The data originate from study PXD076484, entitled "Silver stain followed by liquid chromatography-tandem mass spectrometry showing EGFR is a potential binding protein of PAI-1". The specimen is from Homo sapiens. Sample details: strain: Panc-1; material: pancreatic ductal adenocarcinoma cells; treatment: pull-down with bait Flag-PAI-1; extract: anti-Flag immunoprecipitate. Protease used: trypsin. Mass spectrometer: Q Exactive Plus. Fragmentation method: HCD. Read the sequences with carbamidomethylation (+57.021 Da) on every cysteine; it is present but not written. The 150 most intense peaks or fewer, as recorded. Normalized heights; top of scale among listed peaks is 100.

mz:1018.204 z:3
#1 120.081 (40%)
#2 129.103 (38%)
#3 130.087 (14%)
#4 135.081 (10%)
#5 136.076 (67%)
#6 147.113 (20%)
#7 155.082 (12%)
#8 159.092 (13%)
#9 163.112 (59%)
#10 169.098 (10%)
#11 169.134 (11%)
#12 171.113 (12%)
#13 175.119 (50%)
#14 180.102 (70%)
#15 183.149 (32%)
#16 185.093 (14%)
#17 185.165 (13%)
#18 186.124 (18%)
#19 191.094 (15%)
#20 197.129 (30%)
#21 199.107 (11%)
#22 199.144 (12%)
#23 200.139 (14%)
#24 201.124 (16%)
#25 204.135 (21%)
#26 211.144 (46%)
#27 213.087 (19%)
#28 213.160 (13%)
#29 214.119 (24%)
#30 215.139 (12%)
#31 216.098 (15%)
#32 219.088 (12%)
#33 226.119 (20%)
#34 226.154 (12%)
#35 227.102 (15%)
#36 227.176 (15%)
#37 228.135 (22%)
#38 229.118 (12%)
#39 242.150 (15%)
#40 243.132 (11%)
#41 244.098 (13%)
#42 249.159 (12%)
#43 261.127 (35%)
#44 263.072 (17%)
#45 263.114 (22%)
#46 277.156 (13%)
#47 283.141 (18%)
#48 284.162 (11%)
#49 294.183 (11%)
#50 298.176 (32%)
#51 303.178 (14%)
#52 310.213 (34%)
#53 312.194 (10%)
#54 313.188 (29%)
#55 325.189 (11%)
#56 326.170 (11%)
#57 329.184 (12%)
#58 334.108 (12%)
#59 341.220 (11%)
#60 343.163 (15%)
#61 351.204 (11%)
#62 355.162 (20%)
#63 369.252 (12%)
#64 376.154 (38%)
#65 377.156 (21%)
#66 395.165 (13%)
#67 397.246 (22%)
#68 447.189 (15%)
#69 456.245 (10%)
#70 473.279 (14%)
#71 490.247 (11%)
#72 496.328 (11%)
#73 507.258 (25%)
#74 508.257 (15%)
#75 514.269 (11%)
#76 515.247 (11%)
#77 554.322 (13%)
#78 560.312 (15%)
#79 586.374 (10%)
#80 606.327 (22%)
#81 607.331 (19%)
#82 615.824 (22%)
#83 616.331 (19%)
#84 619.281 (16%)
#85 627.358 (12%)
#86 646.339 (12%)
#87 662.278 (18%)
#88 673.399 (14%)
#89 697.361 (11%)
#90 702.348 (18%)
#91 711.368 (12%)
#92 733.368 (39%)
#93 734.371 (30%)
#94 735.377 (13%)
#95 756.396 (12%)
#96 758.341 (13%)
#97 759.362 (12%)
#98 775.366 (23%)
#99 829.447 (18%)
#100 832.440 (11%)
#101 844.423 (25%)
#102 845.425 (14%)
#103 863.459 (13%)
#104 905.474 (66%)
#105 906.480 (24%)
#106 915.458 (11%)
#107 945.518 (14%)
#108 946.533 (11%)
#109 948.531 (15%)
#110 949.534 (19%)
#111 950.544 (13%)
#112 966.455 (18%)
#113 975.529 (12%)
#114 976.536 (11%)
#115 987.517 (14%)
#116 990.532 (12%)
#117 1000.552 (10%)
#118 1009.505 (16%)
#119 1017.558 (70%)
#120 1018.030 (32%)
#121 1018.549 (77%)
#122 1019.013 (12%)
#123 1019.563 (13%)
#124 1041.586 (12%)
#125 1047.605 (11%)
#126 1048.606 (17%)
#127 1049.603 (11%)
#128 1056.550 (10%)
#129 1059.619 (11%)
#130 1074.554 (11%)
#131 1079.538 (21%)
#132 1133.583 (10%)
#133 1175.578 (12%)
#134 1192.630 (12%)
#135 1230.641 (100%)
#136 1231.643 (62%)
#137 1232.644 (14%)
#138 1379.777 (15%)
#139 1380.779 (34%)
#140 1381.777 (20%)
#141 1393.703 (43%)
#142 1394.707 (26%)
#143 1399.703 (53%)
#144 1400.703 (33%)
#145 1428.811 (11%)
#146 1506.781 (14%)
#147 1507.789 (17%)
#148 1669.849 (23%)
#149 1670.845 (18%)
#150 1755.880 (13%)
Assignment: IM(ox)DATNILVSPLVYLYPDIPKEEAFGK (prob. 99%)
Chemical formula: C142H222N30O42S
Explained intensity: 37%
Bonds covered: 16 of 26
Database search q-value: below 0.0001
Source protein: Signal transducer and activator of transcription 3 (STAT3, P40763)
Residues: 659-685
Species: Homo sapiens
Order not shown by the fragments: I1-M2, T5-N6, L8-V9, P11-V13, D18-I19, P20-A24
Assigned peaks: F immonium (120.081); y1-H2O (129.103); y1-NH3 (130.087); Y immonium (136.076); y1 (147.113); y2-H2O (186.124); b2-CH4SO (197.129); y2 (204.135); b2 (261.127); int(VSP) (284.162); int(SPL) (298.176); int(PLV) (310.213); int(PDI) (326.170); int(TNI) (329.184); int(M(ox)DA) (334.108); int(NIL) (341.220); y3 (351.204); b3 (376.154); b3 isotope (377.156); int(LVSP) (397.246); b4 (447.189); int(PLVY) (473.279); y11^2+ (615.824); y11^2+ isotope (616.331); b6 (662.278); y12^2+ (697.361); int(PKEEAF) (702.348); b7-CH4SO (711.368); b7-NH3 (758.341); b7 (775.366); y8 (905.474); y8 isotope (906.480); b9 (987.517); y9-H2O (1000.552); b10-H2O (1056.550); b10 (1074.554); y10 (1133.583); y11 (1230.641); y11 isotope (1231.643); y11 2nd isotope (1232.644); y12 (1393.703); y12 isotope (1394.707); y13 (1506.781); y13 isotope (1507.789); y14 (1669.849); y14 isotope (1670.845)